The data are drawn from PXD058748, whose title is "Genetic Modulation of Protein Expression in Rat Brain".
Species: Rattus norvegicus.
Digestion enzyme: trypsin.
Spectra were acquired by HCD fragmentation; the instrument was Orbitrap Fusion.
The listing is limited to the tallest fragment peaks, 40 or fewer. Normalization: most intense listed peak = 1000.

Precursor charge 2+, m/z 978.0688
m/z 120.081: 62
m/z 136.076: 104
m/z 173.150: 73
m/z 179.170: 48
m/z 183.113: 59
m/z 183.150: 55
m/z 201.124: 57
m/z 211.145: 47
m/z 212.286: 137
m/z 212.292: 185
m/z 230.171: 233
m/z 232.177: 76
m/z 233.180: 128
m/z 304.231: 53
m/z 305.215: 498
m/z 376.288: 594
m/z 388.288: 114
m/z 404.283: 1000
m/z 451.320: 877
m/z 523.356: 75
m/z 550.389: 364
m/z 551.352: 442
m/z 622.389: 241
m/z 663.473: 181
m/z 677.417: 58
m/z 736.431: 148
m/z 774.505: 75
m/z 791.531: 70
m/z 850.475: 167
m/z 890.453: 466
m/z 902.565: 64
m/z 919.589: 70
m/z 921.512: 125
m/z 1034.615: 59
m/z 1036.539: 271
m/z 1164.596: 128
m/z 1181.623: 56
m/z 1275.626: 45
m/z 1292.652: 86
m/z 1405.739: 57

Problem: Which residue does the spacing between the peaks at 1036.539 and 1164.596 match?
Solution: The spacing comes out at 128.057. That corresponds to glutamine (Q), residue mass 128.059.

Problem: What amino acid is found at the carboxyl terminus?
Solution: K (lysine).

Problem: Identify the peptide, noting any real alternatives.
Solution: [TMTpro]-VFANNADQQLVK[TMTpro]
Assignment confidence: 0.99
Competing matches: n/a

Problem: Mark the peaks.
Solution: [(451.320, "y1"), (550.389, "y2"), (663.473, "y3"), (791.531, "y4"), (919.589, "y5"), (1034.615, "y6"), (404.283, "b1"), (551.352, "b2"), (622.389, "b3"), (736.431, "b4"), (850.475, "b5"), (921.512, "b6"), (1036.539, "b7"), (1164.596, "b8"), (1292.652, "b9"), (1405.739, "b10"), (774.505, "y4-NH3"), (902.565, "y5-NH3"), (1275.626, "b9-NH3"), (376.288, "a1"), (523.356, "a2"), (120.081, "imm(F)"), (305.215, "tag ion")]